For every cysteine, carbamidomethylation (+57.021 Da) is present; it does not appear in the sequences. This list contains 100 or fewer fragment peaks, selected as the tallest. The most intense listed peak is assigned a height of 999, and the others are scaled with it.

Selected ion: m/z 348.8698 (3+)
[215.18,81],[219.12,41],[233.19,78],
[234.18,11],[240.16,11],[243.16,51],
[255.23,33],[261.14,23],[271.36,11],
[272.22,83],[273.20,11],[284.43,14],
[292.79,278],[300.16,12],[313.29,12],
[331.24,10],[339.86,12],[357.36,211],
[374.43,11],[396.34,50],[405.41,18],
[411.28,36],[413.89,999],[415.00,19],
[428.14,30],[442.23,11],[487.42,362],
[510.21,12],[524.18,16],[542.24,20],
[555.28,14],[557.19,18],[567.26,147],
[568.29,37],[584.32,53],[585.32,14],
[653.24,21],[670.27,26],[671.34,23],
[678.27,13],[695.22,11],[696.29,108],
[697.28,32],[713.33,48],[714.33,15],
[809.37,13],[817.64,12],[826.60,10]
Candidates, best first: {"AFLEGVRPR": 0.99}
Elemental formula: C47H77N15O12
Precursor mass error: -0.0 ppm
Intensity explained: 78%
Backbone bonds with an ion: 6 of 8
Order not fixed by the main ion series: G5-V6, P8-R9
Assigned peaks:
mz,ion
272.22,y2
428.14,y3
584.32,y5
292.79,y5++
713.33,y6
357.36,y6++
413.89,y7++
487.42,y8++
219.12,b2
411.28,y3-NH3
567.26,y5-NH3
696.29,y6-NH3
568.29,y5-NH3 isotope
585.32,y5 isotope
697.28,y6-NH3 isotope
714.33,y6 isotope

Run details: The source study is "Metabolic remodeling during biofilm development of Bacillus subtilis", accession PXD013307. Organism of origin: Bacillus subtilis subsp. subtilis NCIB 3610 = ATCC 6051 = DSM 10. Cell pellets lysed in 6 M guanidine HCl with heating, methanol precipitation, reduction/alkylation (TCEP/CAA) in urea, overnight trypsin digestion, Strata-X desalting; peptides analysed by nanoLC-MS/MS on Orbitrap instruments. Sample conditions: strain: NCIB 3610; material: pellicle biofilm cells; time: 32 h. Enzymatic digestion was performed using trypsin. Acquired with HCD fragmentation. Low-resolution MS/MS; allow 0.5 m/z on fragment masses.